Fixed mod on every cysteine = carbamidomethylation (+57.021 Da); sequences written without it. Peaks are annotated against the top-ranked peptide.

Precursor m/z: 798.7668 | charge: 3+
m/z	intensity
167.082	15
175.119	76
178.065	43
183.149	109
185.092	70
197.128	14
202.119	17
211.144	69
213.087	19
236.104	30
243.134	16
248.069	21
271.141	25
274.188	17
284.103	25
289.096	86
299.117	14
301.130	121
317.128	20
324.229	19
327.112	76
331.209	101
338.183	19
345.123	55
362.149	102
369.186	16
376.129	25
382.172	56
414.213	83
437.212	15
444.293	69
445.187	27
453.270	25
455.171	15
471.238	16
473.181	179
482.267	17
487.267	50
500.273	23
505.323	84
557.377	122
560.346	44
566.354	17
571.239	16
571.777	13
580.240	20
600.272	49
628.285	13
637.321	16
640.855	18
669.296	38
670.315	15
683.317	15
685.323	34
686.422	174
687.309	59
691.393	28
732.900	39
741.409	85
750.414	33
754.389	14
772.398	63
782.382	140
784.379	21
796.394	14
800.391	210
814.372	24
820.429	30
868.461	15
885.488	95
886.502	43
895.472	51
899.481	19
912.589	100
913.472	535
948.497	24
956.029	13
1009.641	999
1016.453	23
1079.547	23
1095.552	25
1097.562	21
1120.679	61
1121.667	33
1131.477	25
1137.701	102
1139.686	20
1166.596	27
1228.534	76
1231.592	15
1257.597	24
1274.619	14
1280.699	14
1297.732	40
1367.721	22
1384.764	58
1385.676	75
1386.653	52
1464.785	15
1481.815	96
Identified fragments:
  1009.641 y9
  913.472 b8
  800.391 b7
  473.181 internal PSCQ
  686.422 y6
  782.382 b7-H2O
  557.377 y5
  301.130 b2
  183.149 internal LP-CO
  1137.701 y10
  331.209 y3
  912.589 y8
  1481.815 y13
  885.488 a8
  289.096 internal CQ
  741.409 y13++
  505.323 y9++
  414.213 b3
  175.119 y1
  327.112 internal PSC-H2O
  185.092 internal PS
  444.293 y4
  211.144 internal LP
  772.398 a7
  1120.679 y10-NH3
  687.309 b6
  1384.764 y12
  345.123 internal PSC
  895.472 b8-H2O
  600.272 b5
  560.346 y10-H2O++
  1297.732 y11
  732.900 y13-NH3++
  669.296 b6-H2O
  376.129 internal SCQ
  453.270 internal PILE
  1257.597 b11
  1079.547 b10-H2O
  1097.562 b10
  248.069 internal SC
  324.229 internal LLP
  640.855 y11-NH3++
  566.354 internal PILEL
  274.188 y2
  243.134 internal LE
  471.238 b4
  683.317 internal PSCQPI
  1464.785 y13-NH3
  167.082 internal PS-H2O
  437.212 internal HIGE
  1280.699 y11-NH3
Suggested sequence: YHIGESLLPSCQPILELLGVR
Confidence: high
Elemental formula: C108H176N28O31S | Precursor mass error: +0.4 ppm | Share of listed intensity explained: 78% | Protein match: Halogenase (FRAAL4634, Q0RGW0) | Residues: 41-61 | Observed mass: 2393.279 Da

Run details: The sample is from Frankia alni ACN14a. Sample details: strain: ACN14a. Enzyme: trypsin. Instrument for these spectra: Q Exactive.